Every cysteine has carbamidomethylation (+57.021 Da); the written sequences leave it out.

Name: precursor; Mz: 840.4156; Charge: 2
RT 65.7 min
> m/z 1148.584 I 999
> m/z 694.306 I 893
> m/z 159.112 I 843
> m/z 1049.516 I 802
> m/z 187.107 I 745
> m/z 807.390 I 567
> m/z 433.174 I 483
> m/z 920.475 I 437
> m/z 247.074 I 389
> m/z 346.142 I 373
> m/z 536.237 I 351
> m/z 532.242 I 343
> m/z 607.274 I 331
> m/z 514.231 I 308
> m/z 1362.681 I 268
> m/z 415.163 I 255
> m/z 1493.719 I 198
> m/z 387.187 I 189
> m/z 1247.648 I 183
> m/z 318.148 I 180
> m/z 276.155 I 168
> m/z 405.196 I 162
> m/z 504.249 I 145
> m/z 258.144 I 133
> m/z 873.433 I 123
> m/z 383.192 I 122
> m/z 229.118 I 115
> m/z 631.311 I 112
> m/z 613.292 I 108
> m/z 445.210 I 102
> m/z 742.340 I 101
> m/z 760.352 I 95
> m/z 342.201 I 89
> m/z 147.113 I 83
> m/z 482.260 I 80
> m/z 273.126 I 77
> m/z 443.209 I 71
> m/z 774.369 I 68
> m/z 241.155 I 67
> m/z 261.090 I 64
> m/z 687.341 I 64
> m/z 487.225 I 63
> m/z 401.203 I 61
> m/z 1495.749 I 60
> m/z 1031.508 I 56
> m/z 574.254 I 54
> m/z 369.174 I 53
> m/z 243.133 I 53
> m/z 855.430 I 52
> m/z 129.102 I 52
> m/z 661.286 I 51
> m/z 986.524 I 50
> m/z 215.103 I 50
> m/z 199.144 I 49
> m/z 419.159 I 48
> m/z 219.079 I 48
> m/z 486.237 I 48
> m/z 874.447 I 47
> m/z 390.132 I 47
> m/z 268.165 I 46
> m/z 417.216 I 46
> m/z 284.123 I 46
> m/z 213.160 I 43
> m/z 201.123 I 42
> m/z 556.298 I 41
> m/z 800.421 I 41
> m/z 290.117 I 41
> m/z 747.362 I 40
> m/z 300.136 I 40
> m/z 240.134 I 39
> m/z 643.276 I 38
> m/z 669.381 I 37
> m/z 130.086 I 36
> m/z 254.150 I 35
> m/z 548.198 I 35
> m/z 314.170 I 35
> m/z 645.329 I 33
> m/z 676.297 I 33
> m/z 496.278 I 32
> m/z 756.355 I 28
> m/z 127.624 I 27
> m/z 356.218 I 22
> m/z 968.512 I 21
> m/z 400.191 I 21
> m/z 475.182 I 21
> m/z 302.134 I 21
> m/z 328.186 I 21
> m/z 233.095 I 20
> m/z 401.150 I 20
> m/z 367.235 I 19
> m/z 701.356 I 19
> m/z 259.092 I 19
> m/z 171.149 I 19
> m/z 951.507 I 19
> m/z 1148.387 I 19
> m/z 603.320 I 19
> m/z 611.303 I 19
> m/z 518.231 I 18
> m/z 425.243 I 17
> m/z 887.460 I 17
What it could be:
- SVMDVVELISAMEEK [0.99]
Modifications: none
Molecular formula: C71H122N16O26S2
Monoisotopic mass: 1678.8158 Da
Error: +0.5 ppm
Matched intensity: 87%
Bonds covered: 13 of 14
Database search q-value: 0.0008
Neutral mass: 1678.817 Da
Cleavage: one end was not made by the enzyme
Stretches of unproven order: S1-V2
Fragment ions:
- y1-H2O, 129.10
- y1-NH3, 130.09
- y1, 147.11
- a2, 159.11
- int(VV-CO), 171.15
- b2, 187.11
- int(VV), 199.14
- int(IS), 201.12
- int(DV), 215.10
- int(MD-CO), 219.08
- int(VE), 229.12
- int(ME-CO), 233.10
- int(EL), 243.13
- int(MD), 247.07
- y2-H2O, 258.14
- int(EE), 259.09
- int(ME), 261.09
- y2, 276.16
- int(SAM), 290.12
- b3-H2O, 300.14
- int(DVV), 314.17
- b3, 318.15
- int(VVE), 328.19
- int(VEL), 342.20
- int(VMD), 346.14
- int(ELI), 356.22
- y3-H2O, 387.19
- int(MEE), 390.13
- y3, 405.20
- b4-H2O, 415.16
- int(SAME), 419.16
- b4, 433.17
- int(DVVE), 443.21
- int(VMDV), 445.21
- a5, 504.25
- b5-H2O, 514.23
- y4-H2O, 518.23
- b5, 532.24
- y4, 536.24
- a6, 603.32
- y5, 607.27
- b6, 631.31
- y6-H2O, 676.30
- y6, 694.31
- b7-H2O, 742.34
- y13 2+, 747.36
- b7, 760.35
- y7, 807.39
- b8-H2O, 855.43
- b8, 873.43
- y8, 920.48
- b9-H2O, 968.51
- b9, 986.52
- y9-H2O, 1031.51
- y9, 1049.52
- y10, 1148.58
- y11, 1247.65
- y12, 1362.68
- y13, 1493.72

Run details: Conditions of this sample: method: data-dependent acquisition. The enzyme used for digestion was trypsin. MS2 fragmentation method: HCD.